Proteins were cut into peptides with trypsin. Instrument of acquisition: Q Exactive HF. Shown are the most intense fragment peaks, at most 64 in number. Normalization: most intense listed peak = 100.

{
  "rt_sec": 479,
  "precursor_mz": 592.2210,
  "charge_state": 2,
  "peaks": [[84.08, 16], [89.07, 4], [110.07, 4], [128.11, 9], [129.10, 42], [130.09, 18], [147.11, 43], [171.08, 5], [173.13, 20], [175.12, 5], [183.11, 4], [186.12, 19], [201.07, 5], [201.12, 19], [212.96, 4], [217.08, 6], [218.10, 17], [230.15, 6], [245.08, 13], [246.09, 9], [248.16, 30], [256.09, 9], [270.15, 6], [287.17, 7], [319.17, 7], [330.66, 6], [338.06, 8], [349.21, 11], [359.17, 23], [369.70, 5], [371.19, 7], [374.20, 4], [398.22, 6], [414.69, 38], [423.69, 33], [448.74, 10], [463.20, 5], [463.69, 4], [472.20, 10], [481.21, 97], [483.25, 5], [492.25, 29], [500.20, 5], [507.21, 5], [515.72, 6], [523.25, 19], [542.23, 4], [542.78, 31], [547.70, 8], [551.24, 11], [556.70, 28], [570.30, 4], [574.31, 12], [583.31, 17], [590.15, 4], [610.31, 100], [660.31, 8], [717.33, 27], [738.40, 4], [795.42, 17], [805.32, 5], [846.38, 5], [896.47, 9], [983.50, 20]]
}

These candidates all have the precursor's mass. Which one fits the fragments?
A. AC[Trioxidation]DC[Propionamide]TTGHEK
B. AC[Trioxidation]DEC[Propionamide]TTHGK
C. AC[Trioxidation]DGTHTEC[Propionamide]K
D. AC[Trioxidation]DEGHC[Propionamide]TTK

Chosen: D (AC[Trioxidation]DEGHC[Propionamide]TTK).

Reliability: probable, 90%
Peak assignments:
147.11	y1
248.16	y2
349.21	y3
523.25	y4
660.31	y5
330.66	y5++
717.33	y6
359.17	y6++
846.38	y7
423.69	y7++
481.21	y8++
556.70	y9++
338.06	b3
129.10	y1-H2O
130.09	y1-NH3
230.15	y2-H2O
414.69	y7-H2O++
472.20	y8-H2O++
547.70	y9-H2O++
217.08	int DE-CO
245.08	int DE
84.08	imm K-NH3
110.07	imm H